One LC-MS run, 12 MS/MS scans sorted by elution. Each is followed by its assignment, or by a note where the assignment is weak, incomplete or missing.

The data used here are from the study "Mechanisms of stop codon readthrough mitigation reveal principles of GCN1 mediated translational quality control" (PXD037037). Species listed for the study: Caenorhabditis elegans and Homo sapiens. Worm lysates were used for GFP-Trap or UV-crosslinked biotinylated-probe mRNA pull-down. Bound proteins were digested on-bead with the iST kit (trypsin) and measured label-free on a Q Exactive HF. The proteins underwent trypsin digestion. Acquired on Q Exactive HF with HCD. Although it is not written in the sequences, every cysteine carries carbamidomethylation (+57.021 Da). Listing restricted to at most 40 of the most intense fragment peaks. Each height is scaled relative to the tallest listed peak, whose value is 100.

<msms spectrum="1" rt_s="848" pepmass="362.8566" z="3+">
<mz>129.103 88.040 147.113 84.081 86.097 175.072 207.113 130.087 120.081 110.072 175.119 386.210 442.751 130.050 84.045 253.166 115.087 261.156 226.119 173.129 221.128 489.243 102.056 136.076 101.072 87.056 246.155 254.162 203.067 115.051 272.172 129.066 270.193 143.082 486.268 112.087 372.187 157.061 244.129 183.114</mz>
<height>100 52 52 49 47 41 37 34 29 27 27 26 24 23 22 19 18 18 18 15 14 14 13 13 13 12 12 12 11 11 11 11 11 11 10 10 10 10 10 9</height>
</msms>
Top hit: DSLRPEQNK (confidence 99%)
Molecular formula: C44H75N15O17
Calculated monoisotopic mass: 1085.5465 Da
Bonds covered: 5 of 8
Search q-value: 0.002
Residues the ladder does not order: R4-Q7
Assigned peaks: 84.045 (immonium E-H2O), 84.081 (immonium K-NH3), 86.097 (immonium L/I), 87.056 (immonium N), 88.040 (a(1)), 101.072 (immonium Q), 102.056 (immonium E), 112.087 (immonium R-NH3), 129.103 (y(1)-H2O), 130.087 (y(1)-NH3), 147.113 (y(1)), 175.072 (a(2)), 203.067 (b(2)), 244.129 (y(2)-NH3), 261.156 (y(2)), 372.187 (y(3)-NH3), 386.210 (y(6)++), 442.751 (y(7)++), 486.268 (y(8)++)

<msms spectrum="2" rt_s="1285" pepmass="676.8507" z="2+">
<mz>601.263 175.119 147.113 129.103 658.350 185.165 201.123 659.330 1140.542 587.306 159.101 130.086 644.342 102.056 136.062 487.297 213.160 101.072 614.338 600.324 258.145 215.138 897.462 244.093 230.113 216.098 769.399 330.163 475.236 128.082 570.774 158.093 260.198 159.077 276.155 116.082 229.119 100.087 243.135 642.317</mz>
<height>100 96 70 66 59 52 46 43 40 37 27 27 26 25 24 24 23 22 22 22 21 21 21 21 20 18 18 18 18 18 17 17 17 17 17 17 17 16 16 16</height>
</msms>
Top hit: IVNEQTQHVER (confidence 90%)
Molecular formula: C56H93N19O20
Calculated monoisotopic mass: 1351.6844 Da
Bonds covered: 4 of 10
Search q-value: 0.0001
Residues the ladder does not order: I1-V2, N3-E4, T6-E10
Assigned peaks: 101.072 (immonium Q), 102.056 (immonium E), 158.093 (y(1)-NH3), 175.119 (y(1)), 185.165 (a(2)), 213.160 (b(2)), 570.774 (y(9)++), 769.399 (y(6)), 897.462 (y(7)), 1140.542 (y(9))

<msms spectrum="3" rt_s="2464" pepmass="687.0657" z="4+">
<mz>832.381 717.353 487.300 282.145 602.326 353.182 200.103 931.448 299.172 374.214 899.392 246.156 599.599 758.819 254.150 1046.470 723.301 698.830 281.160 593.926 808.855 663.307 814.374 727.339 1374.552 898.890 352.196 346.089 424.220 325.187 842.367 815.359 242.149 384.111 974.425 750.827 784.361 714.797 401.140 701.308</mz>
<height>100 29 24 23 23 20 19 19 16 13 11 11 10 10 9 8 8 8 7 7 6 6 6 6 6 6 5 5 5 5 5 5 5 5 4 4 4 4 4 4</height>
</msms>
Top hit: QAVAAGGSGGAHHGAGGAGGGNDVDDDLQAR (confidence 90%)
Molecular formula: C108H169N41O44
Calculated monoisotopic mass: 2744.2247 Da
Bonds covered: 10 of 30
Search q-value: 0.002
Residues the ladder does not order: Q1-A2, A4-N22, A30-R31
Assigned peaks: 200.103 (b(2)), 242.149 (LQ internal), 246.156 (y(2)), 281.160 (b(3)-H2O), 282.145 (b(3)-NH3), 299.172 (b(3)), 346.089 (DDD internal), 352.196 (b(4)-H2O), 353.182 (b(4)-NH3), 374.214 (y(3)), 424.220 (b(5)-NH3), 487.300 (y(4)), 602.326 (y(5)), 663.307 (b(17)-H2O++), 698.830 (b(18)-H2O++), 717.353 (y(6)), 727.339 (b(19)-H2O++), 784.361 (b(21)-H2O++), 814.374 (y(7)-H2O), 815.359 (y(7)-NH3), 832.381 (y(7)), 898.890 (b(23)-H2O++), 899.392 (b(23)-NH3++), 931.448 (y(8)), 1046.470 (y(9))

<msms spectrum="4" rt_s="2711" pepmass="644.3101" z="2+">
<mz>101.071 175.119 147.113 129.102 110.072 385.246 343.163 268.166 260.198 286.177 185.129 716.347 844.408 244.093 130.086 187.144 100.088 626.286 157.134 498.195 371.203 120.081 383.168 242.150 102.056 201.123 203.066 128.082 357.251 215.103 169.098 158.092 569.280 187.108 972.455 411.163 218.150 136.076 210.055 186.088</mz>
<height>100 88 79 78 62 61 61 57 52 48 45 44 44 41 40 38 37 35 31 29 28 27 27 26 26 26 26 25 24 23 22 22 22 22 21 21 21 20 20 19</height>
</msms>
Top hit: SDLQQFEQHR (confidence 99%)
Molecular formula: C54H82N18O19
Calculated monoisotopic mass: 1286.6004 Da
Bonds covered: 6 of 9
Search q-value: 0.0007
Residues the ladder does not order: S1-D2, E7-H9
Assigned peaks: 101.071 (immonium Q), 102.056 (immonium E), 110.072 (immonium H), 120.081 (immonium F), 158.092 (y(1)-NH3), 175.119 (y(1)), 203.066 (b(2)), 569.280 (y(4)), 716.347 (y(5)), 844.408 (y(6)), 972.455 (y(7))

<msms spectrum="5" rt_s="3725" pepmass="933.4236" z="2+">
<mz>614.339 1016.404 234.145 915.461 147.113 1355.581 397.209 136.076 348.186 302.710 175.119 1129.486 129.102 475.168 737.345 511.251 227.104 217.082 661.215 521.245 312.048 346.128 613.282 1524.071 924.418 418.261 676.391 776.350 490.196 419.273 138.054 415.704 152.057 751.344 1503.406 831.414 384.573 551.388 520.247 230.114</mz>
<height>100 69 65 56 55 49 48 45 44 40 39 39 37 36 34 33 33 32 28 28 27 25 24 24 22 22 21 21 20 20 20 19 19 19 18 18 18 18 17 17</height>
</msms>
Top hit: ESNEPMRGDLPEYNSK (confidence 85%)
Molecular formula: C77H120N22O30S
Calculated monoisotopic mass: 1864.8261 Da
Bonds covered: 7 of 15
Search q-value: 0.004
Residues the ladder does not order: E1-S2, N3-D9, P11-E12
Assigned peaks: 129.102 (y(1)-H2O), 136.076 (immonium Y), 147.113 (y(1)), 217.082 (b(2)), 234.145 (y(2)), 348.186 (y(3)), 511.251 (y(4)), 737.345 (y(6)), 924.418 (precursor-H2O++), 1016.404 (b(9)), 1129.486 (b(10)), 1355.581 (b(12))

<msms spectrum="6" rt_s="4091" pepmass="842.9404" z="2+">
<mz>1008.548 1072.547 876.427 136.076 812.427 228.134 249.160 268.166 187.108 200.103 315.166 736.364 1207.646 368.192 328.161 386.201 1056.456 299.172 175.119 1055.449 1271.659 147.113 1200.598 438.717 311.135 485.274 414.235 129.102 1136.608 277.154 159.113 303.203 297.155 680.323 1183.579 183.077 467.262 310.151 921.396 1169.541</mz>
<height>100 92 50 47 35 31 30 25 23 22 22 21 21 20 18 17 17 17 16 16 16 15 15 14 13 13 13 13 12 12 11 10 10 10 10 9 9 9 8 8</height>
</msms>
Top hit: VSVQAQPVPQEM(+15.99)VTR (confidence 90%)
Molecular formula: C71H121N21O24S
Calculated monoisotopic mass: 1683.8614 Da
Bonds covered: 6 of 14
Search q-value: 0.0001
Residues the ladder does not order: V1-S2, V3-Q4, P7-V8, P9-T14
Assigned peaks: 159.113 (a(2)), 175.119 (y(1)), 187.108 (b(2)), 268.166 (b(3)-H2O), 297.155 (AQP internal), 299.172 (VQA internal), 315.166 (SVQ internal), 328.161 (QAQ internal), 386.201 (SVQA internal), 414.235 (b(4)), 438.717 (y(7)++), 467.262 (b(5)-H2O), 485.274 (b(5)), 812.427 (y(7)-CH4SO), 876.427 (y(7)), 1008.548 (y(9)-CH4SO), 1072.547 (y(9)), 1136.608 (y(10)-CH4SO), 1183.579 (y(10)-NH3), 1200.598 (y(10)), 1207.646 (y(11)-CH4SO)

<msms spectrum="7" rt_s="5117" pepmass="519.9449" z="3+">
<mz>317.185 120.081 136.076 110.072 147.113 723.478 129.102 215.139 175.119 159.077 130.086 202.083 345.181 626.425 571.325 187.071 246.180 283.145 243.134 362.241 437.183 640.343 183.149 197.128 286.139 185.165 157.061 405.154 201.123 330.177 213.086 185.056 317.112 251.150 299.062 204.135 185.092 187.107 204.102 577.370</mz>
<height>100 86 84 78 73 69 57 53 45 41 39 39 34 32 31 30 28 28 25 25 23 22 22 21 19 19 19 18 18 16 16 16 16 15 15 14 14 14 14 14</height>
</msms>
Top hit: YFQALVQHPEVAR (confidence 60%)
Assigned peaks: 110.072 (immonium H), 120.081 (immonium F), 136.076 (immonium Y), 175.119 (y(1)), 283.145 (a(2)), 571.325 (y(5))

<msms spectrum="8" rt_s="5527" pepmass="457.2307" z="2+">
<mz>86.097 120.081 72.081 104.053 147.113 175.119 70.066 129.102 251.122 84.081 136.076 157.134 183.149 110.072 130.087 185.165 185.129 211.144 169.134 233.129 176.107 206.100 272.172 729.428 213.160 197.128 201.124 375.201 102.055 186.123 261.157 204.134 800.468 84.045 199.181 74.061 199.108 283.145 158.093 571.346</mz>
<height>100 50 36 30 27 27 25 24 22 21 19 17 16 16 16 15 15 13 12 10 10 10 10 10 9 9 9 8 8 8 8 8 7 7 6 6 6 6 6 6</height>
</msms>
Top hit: MFEVM(+15.99)IK (confidence 40%); M(+15.99)FEVMIK (confidence 20%)
The doubt is over which residue is modified.
Assigned peaks, taking the likeliest candidate: 72.081 (immonium V), 84.045 (immonium E-H2O), 84.081 (immonium K-NH3), 86.097 (immonium L/I), 102.055 (immonium E), 104.053 (immonium M), 120.081 (immonium F), 129.102 (y(1)-H2O), 130.087 (y(1)-NH3), 147.113 (y(1)), 251.122 (a(2)), 571.346 (y(5)-CH4SO)

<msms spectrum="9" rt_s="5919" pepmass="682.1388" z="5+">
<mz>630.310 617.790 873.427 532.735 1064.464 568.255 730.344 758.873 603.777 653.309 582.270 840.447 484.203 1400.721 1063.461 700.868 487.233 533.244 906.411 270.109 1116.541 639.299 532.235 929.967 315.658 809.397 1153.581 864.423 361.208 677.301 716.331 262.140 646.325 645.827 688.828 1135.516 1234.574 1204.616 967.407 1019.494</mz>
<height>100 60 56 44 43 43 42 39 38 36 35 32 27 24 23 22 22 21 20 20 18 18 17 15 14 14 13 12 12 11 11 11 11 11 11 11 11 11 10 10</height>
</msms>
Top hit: VPEAVHQGTDEAAATAIGATPEHGANAPLPGDVDK (confidence 90%)
Molecular formula: C145H228N42O53
Calculated monoisotopic mass: 3405.6437 Da
Bonds covered: 14 of 34
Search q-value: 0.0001
Residues the ladder does not order: V1-E11, T15-A16, G18-A19, P21-E22, G24-A27, P28-L29, P30-D32, D34-K35
Assigned peaks: 262.140 (y(2)), 270.109 (PGD internal), 315.658 (y(6)++), 361.208 (y(3)), 484.203 (PGDVD internal), 582.270 (b(11)++), 617.790 (b(12)++), 630.310 (y(6)), 645.827 (y(13)++), 646.325 (y(13)++ isotope), 653.309 (b(13)++), 688.828 (b(14)++), 730.344 (b(15)-H2O++), 758.873 (y(15)++), 809.397 (y(16)++), 840.447 (y(8)), 864.423 (y(18)-H2O++), 873.427 (y(18)++), 929.967 (y(19)++), 1153.581 (y(12)), 1234.574 (b(12))

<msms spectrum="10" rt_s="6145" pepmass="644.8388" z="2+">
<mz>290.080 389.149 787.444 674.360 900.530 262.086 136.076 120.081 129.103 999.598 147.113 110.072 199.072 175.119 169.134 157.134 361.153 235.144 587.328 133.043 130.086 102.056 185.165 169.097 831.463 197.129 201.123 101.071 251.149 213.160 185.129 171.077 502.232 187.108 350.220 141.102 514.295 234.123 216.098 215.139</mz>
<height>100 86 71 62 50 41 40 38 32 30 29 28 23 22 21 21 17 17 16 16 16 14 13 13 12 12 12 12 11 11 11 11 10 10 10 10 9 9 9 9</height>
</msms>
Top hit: CEVIISALNGGR (confidence 99%)
Molecular formula: C53H93N17O18S
Calculated monoisotopic mass: 1287.6605 Da
Bonds covered: 6 of 11
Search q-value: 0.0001
Residues the ladder does not order: C1-E2, A7-G11
Assigned peaks: 102.056 (immonium E), 133.043 (a(1)), 157.134 (AL-CO internal), 175.119 (y(1)), 185.129 (AL internal), 185.165 (VI-CO internal), 201.123 (IS internal), 213.160 (VI internal), 262.086 (a(2)), 290.080 (b(2)), 361.153 (a(3)), 389.149 (b(3)), 502.232 (b(4)), 587.328 (y(6)), 674.360 (y(7)), 787.444 (y(8)), 900.530 (y(9)), 999.598 (y(10))

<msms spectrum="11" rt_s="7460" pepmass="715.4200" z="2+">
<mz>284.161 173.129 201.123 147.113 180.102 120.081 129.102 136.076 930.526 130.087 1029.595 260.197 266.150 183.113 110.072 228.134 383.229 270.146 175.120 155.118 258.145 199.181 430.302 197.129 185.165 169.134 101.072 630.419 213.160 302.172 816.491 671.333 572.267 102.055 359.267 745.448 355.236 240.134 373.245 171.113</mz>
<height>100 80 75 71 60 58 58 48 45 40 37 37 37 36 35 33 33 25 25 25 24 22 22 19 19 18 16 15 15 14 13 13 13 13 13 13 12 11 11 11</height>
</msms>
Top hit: LSTVVNADSIAVLK (confidence 99%)
Molecular formula: C63H112N16O21
Calculated monoisotopic mass: 1428.8188 Da
Bonds covered: 11 of 13
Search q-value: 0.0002
Residues the ladder does not order: L1-S2, S9-I10
Assigned peaks: 129.102 (y(1)-H2O), 130.087 (y(1)-NH3), 147.113 (y(1)), 171.113 (AV internal), 173.129 (a(2)), 183.113 (b(2)-H2O), 185.165 (VL-CO internal), 201.123 (b(2)), 213.160 (VL internal), 260.197 (y(2)), 284.161 (b(3)-H2O), 302.172 (b(3)), 359.267 (y(3)), 383.229 (b(4)-H2O), 430.302 (y(4)), 630.419 (y(6)), 745.448 (y(7)), 816.491 (y(8)), 930.526 (y(9)), 1029.595 (y(10))

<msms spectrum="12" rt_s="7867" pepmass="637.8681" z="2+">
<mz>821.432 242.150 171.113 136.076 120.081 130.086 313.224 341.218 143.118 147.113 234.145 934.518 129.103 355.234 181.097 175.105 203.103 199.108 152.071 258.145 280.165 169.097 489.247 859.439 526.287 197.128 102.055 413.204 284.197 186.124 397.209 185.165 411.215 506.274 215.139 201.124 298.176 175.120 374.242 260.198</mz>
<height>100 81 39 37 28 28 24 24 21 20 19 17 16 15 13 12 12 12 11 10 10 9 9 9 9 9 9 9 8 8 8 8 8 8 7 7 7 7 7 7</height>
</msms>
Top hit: VAAVIPAFPYAR (confidence 99%)
Molecular formula: C62H95N15O14
Calculated monoisotopic mass: 1273.7183 Da
Bonds covered: 6 of 11
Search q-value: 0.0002
Residues the ladder does not order: V1-A2, P6-F8, P9-A11
Assigned peaks: 120.081 (immonium F), 136.076 (immonium Y), 143.118 (a(2)), 169.097 (PA internal), 171.113 (b(2)), 175.120 (y(1)), 242.150 (b(3)), 284.197 (AVI internal), 313.224 (a(4)), 341.218 (b(4)), 355.234 (AAVI internal), 411.215 (y(7)++), 489.247 (y(4)-NH3), 506.274 (y(4)), 821.432 (y(7)), 934.518 (y(8))